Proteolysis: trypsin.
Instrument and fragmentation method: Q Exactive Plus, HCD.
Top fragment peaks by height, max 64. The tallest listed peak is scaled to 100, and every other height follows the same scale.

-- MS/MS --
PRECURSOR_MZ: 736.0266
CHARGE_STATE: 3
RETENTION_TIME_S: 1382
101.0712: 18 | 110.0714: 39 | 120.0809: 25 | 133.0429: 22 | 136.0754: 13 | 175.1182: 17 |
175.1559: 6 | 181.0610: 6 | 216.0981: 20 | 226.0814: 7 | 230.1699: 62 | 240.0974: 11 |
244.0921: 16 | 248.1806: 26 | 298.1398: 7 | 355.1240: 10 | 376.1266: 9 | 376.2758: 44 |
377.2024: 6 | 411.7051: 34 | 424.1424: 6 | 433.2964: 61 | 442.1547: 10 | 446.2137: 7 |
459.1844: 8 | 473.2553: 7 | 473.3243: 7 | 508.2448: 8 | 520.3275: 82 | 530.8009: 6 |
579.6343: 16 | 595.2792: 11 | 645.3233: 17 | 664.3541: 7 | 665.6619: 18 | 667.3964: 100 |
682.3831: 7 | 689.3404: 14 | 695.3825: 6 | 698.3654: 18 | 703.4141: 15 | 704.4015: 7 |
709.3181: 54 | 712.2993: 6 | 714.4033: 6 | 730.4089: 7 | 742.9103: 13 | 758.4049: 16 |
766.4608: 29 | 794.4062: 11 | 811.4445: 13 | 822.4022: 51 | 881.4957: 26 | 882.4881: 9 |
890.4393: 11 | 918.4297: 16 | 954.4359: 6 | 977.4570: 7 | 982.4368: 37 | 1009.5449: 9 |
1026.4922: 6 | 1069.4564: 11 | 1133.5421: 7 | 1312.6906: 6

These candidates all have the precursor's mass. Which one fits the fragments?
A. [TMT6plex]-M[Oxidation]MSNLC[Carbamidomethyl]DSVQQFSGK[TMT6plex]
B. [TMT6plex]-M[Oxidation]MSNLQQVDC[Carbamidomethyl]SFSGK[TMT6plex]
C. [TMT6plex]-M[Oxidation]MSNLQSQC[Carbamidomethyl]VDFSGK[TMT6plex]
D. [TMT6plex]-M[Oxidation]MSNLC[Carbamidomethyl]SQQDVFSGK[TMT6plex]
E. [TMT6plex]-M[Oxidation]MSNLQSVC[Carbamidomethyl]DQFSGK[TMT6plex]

Candidate D, [TMT6plex]-M[Oxidation]MSNLC[Carbamidomethyl]SQQDVFSGK[TMT6plex]. b and y ions matched in the spectrum: 10 for A, 9 for B, 10 for C, 14 for D and 9 for E.

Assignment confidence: probable
Other candidates: [TMT6plex]-MM[Oxidation]SNLC[Carbamidomethyl]SQQDVFSGK[TMT6plex] (unlikely)
Peak annotations (first sequence): Q immonium = 101.0712, F immonium = 120.0809, C(cam) immonium = 133.0429, int SQ = 216.0981, whole tag = 230.1699, int QD = 244.0921, int C[Carbamidomethyl]SQ = 376.1266, y1+ = 376.2758, b1+ = 377.2024, y2+ = 433.2964, int SQQD = 459.1844, b2+ = 508.2448, y3+ = 520.3275, b3+ = 595.2792, b4-CH4SO+ = 645.3233, y4+ = 667.3964, b4+ = 709.3181, b5-CH4SO+ = 758.4049, y5+ = 766.4608, a5+ = 794.4062, b5+ = 822.4022, y6+ = 881.4957, b6-CH4SO+ = 918.4297, a6+ = 954.4359, b6+ = 982.4368, y7+ = 1009.5449, b7+ = 1069.4564